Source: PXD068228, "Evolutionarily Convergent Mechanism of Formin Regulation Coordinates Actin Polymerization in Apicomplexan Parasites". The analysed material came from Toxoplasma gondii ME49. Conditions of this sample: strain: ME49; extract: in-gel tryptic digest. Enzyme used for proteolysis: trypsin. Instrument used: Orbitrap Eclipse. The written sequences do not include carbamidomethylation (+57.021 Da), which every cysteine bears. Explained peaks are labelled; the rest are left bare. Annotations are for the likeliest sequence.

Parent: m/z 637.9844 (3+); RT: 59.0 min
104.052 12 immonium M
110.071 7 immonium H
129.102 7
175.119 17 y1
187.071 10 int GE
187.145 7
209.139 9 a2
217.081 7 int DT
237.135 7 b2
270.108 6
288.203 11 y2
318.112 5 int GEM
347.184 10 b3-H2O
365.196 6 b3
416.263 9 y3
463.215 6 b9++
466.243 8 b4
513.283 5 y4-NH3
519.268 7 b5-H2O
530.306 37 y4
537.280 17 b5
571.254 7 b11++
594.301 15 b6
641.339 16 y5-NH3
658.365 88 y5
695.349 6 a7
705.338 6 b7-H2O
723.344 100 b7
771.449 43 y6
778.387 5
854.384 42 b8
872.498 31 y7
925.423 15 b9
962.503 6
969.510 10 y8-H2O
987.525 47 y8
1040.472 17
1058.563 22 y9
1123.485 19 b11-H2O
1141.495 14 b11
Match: HVQTAGEMADTLQNQLR
Posterior probability: 0.99
Chemical formula: C78H130N26O28S
Mass error: +2.4 ppm
Share of listed intensity explained: 93%
Backbone bonds with an ion: 15 of 16
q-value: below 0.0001
Species: Toxoplasma gondii
Order not shown by the fragments: H1-V2